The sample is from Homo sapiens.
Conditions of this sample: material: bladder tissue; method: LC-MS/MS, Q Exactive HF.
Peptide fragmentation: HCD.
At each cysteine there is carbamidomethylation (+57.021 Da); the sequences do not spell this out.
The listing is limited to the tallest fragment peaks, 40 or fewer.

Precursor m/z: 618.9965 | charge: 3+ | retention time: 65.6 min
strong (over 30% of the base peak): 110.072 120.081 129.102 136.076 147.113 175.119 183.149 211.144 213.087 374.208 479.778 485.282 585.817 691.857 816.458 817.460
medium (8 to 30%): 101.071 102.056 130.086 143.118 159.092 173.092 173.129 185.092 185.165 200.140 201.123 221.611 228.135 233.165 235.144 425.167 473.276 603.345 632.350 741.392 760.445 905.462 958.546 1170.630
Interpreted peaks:
175.119	y1 +R
485.282	y4 +PVN
632.350	y5 +F
760.445	y6 +K
958.546	y8 +PT
479.778	y8(2+)
1170.630	y10 +PD
585.817	y10(2+)
691.857	y12(2+) +PD
741.392	y13(2+) +V
211.144	b2 +PL
374.208	b3 +Y
473.276	b4 +V
183.149	a2
185.092	int PD-CO
213.087	int PD
425.167	int PDPD
120.081	imm F
136.076	imm Y
First choice: PLYVPDPDPTKFPVNR (prob. 0.99)
Modifications: none; Monoisotopic mass: 1853.9676 Da; Precursor error: +0.0 ppm; Cleavages seen: 9 of 15; Observed mass: 1853.968 Da; Order not fixed by the main ion series: P1-L2, P5-D6, P7-D8, P9-T10, P13-N15